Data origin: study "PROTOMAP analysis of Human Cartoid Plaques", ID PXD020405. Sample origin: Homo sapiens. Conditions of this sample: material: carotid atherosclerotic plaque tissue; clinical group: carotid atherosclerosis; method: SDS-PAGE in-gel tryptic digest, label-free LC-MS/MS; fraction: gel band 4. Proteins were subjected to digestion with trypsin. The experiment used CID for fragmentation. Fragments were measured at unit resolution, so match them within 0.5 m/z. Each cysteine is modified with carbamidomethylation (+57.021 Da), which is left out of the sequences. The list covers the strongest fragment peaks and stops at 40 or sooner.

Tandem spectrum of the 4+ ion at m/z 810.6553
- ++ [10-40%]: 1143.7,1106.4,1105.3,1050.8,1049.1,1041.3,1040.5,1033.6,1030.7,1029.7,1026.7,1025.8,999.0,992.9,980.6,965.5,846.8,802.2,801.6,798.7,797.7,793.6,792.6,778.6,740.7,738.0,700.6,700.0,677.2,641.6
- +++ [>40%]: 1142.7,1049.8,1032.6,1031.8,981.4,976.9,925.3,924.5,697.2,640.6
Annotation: 924.5 y16(2+), 1031.8 y9, 640.6 b11(2+), 1032.6 y9 13C, 697.2 b12(2+), 1142.7 b10, 976.9 b17(2+), 980.6 y17(2+), 1049.1 y18(2+), 1029.7 b9, 1143.7 b10 13C, 797.7 y7, 1030.7 b9 13C, 740.7 b13(2+), 846.8 b15-H2O(2+)
Peptide call: ERQEEQSAAIHISETLEQKPHFESSTVK at M+1
P(correct): 65%
Lower-ranked matches: ERQEEQ[Deamidated]SAAIHISETLEQKPHFESSTVK (10%); ERQ[Deamidated]EEQSAAIHISETLEQKPHFESSTVK (10%); something unlisted (15%)
From protein: Band 4.1-like protein 3 (EPB41L3, Q9Y2J2); Location: 925-952; Protein's organism: Homo sapiens; Measured neutral mass: 3238.592 Da (M+1 peak)